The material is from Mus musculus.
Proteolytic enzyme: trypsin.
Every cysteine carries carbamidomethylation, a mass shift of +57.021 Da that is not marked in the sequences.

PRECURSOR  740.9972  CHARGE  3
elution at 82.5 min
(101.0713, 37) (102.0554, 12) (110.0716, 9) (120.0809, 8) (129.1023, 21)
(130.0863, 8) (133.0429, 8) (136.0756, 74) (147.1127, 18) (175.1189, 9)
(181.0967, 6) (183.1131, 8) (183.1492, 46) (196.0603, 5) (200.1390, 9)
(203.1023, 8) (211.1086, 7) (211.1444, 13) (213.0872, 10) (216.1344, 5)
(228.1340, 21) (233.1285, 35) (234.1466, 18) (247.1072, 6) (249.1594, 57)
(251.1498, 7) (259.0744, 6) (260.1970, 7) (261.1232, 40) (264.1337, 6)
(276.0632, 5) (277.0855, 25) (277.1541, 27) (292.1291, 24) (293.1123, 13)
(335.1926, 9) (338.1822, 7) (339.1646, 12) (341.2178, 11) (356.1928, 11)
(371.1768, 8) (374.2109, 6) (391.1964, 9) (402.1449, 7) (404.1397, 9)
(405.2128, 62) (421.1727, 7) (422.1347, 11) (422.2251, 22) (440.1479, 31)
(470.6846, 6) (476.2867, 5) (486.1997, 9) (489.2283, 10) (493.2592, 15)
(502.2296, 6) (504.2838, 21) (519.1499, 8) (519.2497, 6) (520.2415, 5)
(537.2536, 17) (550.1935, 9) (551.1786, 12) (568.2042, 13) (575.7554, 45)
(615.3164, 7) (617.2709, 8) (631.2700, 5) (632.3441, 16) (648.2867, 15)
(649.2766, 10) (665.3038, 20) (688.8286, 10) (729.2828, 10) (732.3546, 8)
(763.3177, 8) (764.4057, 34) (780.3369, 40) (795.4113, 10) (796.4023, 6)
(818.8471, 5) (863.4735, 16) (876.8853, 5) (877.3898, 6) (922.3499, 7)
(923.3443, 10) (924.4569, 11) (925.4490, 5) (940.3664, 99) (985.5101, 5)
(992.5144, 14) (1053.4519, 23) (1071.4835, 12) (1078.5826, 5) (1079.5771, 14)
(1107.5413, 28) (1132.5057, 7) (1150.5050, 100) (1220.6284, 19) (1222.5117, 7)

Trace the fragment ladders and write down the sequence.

For the precursor at m/z 740.9972 in charge state 3+, the neutral mass is 2219.970 Da.

y-ion series, C-terminus onward, starting at 19.018 (water plus a proton):
y1 147.1127: +128.0949 = K
y2 234.1466: +87.0339 = S
y3 335.1926: +101.0460 = T
y4 422.2251: +87.0325 = S
y5 537.2536: +115.0285 = D
y6 665.3038: +128.0502 = Q
y7 780.3369: +115.0331 = D
y8 940.3664: +160.0295 = C(+57.02)
y9 1053.4519: +113.0855 = L/I
y10 1150.5050: +97.0531 = P
Final y -> MH+: 1070.47 = a stretch that the mass alone does not identify

With a proton (1.007) as the starting point, the b ladder from the N-terminus reads:
b2 277.1541: +276.1468 = a mass that would fit L/I + Y
b3 405.2128: +128.0587 = Q
b4 504.2838: +99.0710 = V
b5 632.3441: +128.0603 = Q
b6 795.4113: +163.0672 = Y
b7 924.4569: +129.0456 = E
b8 1071.4835: +147.0266 = M(+15.99)

These steps get as far as [276.1468 Da]QVQYEM[+15.9949]PLCDQDSTSK, leaving the gaps open. Each L may be isoleucine.

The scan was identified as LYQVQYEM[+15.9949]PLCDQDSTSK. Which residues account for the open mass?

276.1468 Da is LY, whose residues add up to 276.147.
Whole peptide: calculated 2219.971 Da, measured 2219.970.

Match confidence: 0.99
Labelled peaks: 101.0713 imm. Q | 102.0554 imm. E | 129.1023 y1-H2O | 130.0863 y1-NH3 | 133.0429 imm. C(cam) | 136.0756 imm. Y | 147.1127 y1 | 183.1492 PL-CO internal | 200.1390 QV-CO internal | 203.1023 y4-NH3++ | 211.1444 PL internal | 216.1344 y2-H2O | 228.1340 QV internal | 234.1466 y2 | 249.1594 a2 | 259.0744 EM[+15.9949]-H2O internal | 264.1337 YQ-CO internal | 276.0632 CD internal | 277.0855 EM[+15.9949] internal | 277.1541 b2 | 292.1291 YQ internal | 293.1123 YE internal | 335.1926 y3 | 356.1928 QVQ internal | 371.1768 PLC internal | 391.1964 YQV internal | 405.2128 b3 | 421.1727 QYE internal | 422.1347 YEM[+15.9949]-H2O internal | 422.2251 y4 | 440.1479 YEM[+15.9949] internal | 470.6846 y8++ | 476.2867 a4 | 486.1997 PLCD internal | 504.2838 b4 | 519.1499 CDQD internal | 520.2415 VQYE internal | 537.2536 y5 | 568.2042 QYEM[+15.9949] internal | 575.7554 y10++ | 615.3164 b5-NH3 | 617.2709 y11-CH4SO++ | 632.3441 b5 | 648.2867 y6-NH3 | 649.2766 y11++ | 665.3038 y6 | 729.2828 PLCDQD internal | 763.3177 y7-NH3 | 780.3369 y7 | 795.4113 b6 | 922.3499 y8-H2O | 923.3443 y8-NH3 | 924.4569 b7 | 940.3664 y8 | 1053.4519 y9 | 1071.4835 b8 | 1132.5057 y10-H2O | 1150.5050 y10